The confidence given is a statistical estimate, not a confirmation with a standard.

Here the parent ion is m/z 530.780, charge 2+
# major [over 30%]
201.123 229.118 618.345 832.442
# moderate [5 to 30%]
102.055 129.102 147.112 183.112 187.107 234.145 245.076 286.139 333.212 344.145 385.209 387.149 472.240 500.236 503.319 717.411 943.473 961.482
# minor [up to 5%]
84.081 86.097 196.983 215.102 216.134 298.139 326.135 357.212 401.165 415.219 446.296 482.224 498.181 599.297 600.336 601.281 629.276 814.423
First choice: VEDVDGLVSK
Est. probability: 99%
Explained intensity: 91%
Source protein: Probable electron transfer flavoprotein subunit beta (SMACR_04787, A0A8S9A5B2)
Taxon: Sordaria macrospora
Neutral mass: 1059.545 Da
Stretches of unproven order: none
Interpreted peaks:
- a2, 201.12
- y8, 832.44
- b2, 229.12
- y6, 618.35
- y5, 503.32
- b3, 344.15
- y9, 961.48
- y2, 234.15
- y3, 333.21
- y7, 717.41
- y9-H2O 2+, 472.24
- E immonium, 102.06
- internal-VS, 187.11
- internal-VDGL, 385.21
- internal-DGL, 286.14
- internal-DVDG, 387.15
- y9-H2O, 943.47
- internal-ED, 245.08
- y1-H2O, 129.10
- y1, 147.11
- internal-DV, 215.10
- y2-H2O, 216.13
- internal-GLVS, 357.21
- b3-H2O, 326.14
- y4, 446.30
- y8-H2O, 814.42
- K-NH3 immonium, 84.08
- L/I immonium, 86.10
- y6-H2O, 600.34

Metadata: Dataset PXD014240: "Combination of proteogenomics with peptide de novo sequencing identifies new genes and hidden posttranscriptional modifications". The sample derives from Sordaria macrospora. Conditions of this sample: strain: R19027 (wild type); genotype: wild type; genome: PRJNA391581; material: mycelium; time: 7 days; medium: BMM liquid medium; method: trypsin digestion, pH 8. enzyme=trypsin.